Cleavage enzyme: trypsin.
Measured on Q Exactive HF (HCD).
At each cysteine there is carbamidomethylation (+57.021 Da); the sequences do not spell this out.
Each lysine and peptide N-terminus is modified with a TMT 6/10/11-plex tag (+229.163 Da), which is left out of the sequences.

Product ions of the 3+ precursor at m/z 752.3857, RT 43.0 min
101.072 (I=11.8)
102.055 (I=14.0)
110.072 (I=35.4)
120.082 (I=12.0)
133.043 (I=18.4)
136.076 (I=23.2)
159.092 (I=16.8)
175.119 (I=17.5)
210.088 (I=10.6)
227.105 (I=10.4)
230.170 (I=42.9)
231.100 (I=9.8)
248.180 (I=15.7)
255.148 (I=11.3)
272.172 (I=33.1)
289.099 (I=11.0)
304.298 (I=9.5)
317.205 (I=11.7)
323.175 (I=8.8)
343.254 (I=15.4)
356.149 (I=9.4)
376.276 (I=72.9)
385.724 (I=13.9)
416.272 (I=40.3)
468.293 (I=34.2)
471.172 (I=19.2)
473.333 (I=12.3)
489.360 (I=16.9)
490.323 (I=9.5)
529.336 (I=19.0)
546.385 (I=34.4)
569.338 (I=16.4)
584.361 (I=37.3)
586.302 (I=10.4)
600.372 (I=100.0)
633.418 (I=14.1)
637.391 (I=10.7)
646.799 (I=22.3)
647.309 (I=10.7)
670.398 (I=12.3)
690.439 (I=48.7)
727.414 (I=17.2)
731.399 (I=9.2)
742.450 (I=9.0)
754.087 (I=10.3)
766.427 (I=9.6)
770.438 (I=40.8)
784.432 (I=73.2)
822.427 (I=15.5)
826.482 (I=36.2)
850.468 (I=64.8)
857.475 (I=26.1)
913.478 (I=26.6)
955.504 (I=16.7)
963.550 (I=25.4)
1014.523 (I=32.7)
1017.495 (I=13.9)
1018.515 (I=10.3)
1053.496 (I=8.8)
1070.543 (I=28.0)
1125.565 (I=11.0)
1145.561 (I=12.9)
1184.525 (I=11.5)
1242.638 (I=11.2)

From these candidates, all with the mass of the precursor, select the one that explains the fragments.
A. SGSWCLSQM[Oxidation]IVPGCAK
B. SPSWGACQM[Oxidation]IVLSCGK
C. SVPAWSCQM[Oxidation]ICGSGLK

Best fit: C

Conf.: 99%
Interpreted peaks:
  101.072 immonium Q
  133.043 immonium C(cam)
  159.092 immonium W
  230.170 tag ion
  317.205 b1
  376.276 y1
  416.272 b2
  489.360 y2
  546.385 y3
  584.361 b4
  633.418 y4
  690.439 y5
  742.450 a5
  770.438 b5
  850.468 y6
  857.475 b6
  963.550 y7
  1017.495 b7
  1145.561 b8